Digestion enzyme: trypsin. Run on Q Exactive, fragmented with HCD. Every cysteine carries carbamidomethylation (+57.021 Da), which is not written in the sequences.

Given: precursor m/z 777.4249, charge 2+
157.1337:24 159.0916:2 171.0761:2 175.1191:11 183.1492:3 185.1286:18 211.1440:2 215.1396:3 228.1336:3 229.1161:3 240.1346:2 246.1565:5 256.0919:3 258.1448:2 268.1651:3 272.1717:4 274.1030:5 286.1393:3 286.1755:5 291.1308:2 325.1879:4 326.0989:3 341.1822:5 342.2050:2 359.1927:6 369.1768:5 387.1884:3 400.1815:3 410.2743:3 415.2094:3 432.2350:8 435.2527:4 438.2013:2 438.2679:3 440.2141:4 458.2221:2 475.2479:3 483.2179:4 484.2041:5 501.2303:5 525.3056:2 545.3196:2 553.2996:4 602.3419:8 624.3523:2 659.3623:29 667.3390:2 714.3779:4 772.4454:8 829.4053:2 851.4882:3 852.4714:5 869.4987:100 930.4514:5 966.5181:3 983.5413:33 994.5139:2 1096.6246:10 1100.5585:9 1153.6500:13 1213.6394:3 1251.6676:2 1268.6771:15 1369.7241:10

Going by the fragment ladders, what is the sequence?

The precursor's neutral mass is 1552.835 Da, given m/z 777.4249 and charge 2+.

Series: y; read from: C-terminus; start: water plus a proton (19.018):
y1 175.1191: +156.1013 = R
y2 246.1565: +71.0374 = A
y3 432.2350: +186.0785 = W
y4 545.3196: +113.0846 = L/I
y5 602.3419: +57.0223 = G
y6 659.3623: +57.0204 = G
y7 772.4454: +113.0831 = L/I
y8 869.4987: +97.0533 = P
y9 983.5413: +114.0426 = N
y10 1096.6246: +113.0833 = L/I
y11 1153.6500: +57.0254 = G
y12 1268.6771: +115.0271 = perhaps D
y13 1369.7241: +101.0470 = T
The whole peptide (MH+) lies 184.12 above the last y ion, matching tentatively A + L/I, order unknown

b series, reading in from the N-terminus, initial value a proton (1.007):
b2 185.1286: +184.1213 = tentatively A + L/I, order unknown
b3 286.1755: +101.0469 = T
b5 458.2221: +172.0466 = tentatively D + G, order unknown

From these steps alone: (184.1213 Da)T(115.0271 Da)GLNPLGGLWAR. Read L as L or I.

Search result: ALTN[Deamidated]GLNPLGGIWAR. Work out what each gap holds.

AL weighs 184.121, for the gap of 184.1213.
N[Deamidated] weighs 115.027, for the gap of 115.0271.
The whole peptide comes to 1552.836 Da, against 1552.835 measured.

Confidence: high
Fragment matches:
  175.1191 y1
  246.1565 y2
  432.2350 y3
  545.3196 y4
  602.3419 y5
  659.3623 y6
  772.4454 y7
  869.4987 y8
  435.2527 y8 2+
  983.5413 y9
  1096.6246 y10
  1153.6500 y11
  1268.6771 y12
  1369.7241 y13
  185.1286 b2
  286.1755 b3
  458.2221 b5
  415.2094 y3-NH3
  852.4714 y8-NH3
  966.5181 y9-NH3
  268.1651 b3-H2O
  440.2141 b5-H2O
  553.2996 b6-H2O
  667.3390 b7-H2O
  157.1337 a2
  183.1492 PL-CO internal
  211.1440 PL internal
  215.1396 LT internal
  228.1336 LN internal
  256.0919 TN[Deamidated]G-H2O internal
  274.1030 TN[Deamidated]G internal
  286.1393 N[Deamidated]GL internal
  325.1879 LNP internal
  387.1884 LTN[Deamidated]G internal
  400.1815 N[Deamidated]GLN internal
  438.2679 LNPL internal
  624.3523 PLGGIW internal
  159.0916 imm(W)